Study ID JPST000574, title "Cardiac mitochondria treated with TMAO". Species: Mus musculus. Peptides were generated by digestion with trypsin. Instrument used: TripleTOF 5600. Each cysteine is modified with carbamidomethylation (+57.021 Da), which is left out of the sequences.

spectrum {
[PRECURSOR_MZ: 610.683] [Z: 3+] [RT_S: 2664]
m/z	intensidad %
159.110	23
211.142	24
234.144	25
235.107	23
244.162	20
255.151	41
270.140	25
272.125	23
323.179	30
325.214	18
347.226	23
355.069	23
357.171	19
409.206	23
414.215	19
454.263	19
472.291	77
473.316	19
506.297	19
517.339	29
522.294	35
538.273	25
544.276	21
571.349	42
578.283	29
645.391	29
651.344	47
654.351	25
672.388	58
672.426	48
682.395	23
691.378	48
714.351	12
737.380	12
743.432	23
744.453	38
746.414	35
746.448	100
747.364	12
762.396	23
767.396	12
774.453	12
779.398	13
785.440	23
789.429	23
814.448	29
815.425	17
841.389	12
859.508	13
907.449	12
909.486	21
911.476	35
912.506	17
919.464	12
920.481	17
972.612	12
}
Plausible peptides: {"SVPLAATSMLITQGLISK": 0.90}
Chemical formula: C81H144N20O25S | Theoretical neutral mass: 1829.0332 Da | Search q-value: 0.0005 | From protein: OCIA domain-containing protein 1 (Ociad1, Q9CRD0) | Location: 47-64 | Organism: Mus musculus | Precursor neutral mass: 1829.027 Da
Ions assigned: 234.144 y2+, 347.226 y3+, 517.339 y5+, 645.391 y6+, 746.448 y7+, 859.508 y8+, 972.612 y9+, 159.110 a2+